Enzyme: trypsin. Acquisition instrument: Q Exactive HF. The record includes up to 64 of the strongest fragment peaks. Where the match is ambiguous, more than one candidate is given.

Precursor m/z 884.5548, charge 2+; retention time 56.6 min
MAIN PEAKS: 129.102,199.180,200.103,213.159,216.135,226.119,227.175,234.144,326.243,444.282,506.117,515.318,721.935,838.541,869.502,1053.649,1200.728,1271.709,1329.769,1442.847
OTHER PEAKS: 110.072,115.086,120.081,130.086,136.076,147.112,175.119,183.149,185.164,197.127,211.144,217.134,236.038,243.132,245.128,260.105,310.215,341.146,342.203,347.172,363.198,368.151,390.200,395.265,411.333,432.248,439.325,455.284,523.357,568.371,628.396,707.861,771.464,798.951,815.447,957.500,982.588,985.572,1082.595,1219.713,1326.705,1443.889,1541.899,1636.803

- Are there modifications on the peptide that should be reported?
  Nope.

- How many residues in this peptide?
  The peptide has 16 residues.

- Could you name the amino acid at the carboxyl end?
  Lysine, K.

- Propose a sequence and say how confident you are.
  - LLVLEFSKPLLAPLSK: 99%

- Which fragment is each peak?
  120.081 [imm(F)]; 129.102 [y1-H2O]; 130.086 [y1-NH3]; 147.112 [y1]; 183.149 [int. PL-CO]; 185.164 [int. LV-CO]; 199.180 [a2]; 211.144 [int. PL]; 213.159 [int. LV]; 216.135 [y2-H2O]; 227.175 [b2]; 234.144 [y2]; 243.132 [int. LE]; 326.243 [b3]; 342.203 [int. VLE]; 390.200 [int. LEF]; 395.265 [int. PLLA]; 411.333 [a4]; 439.325 [b4]; 444.282 [y4]; 455.284 [int. LVLE]; 515.318 [y5]; 568.371 [b5]; 628.396 [y6]; 721.935 [y13²⁺]; 771.464 [y14²⁺]; 838.541 [y8]; 1053.649 [y10]; 1200.728 [y11]; 1329.769 [y12]; 1442.847 [y13]

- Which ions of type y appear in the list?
  y1, y2, y4, y5, y6, y8, y10, y11, y12, y13 and y14.

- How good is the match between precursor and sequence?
  The calculated m/z equals 884.5528; accordingly, the error equals +2.3 ppm.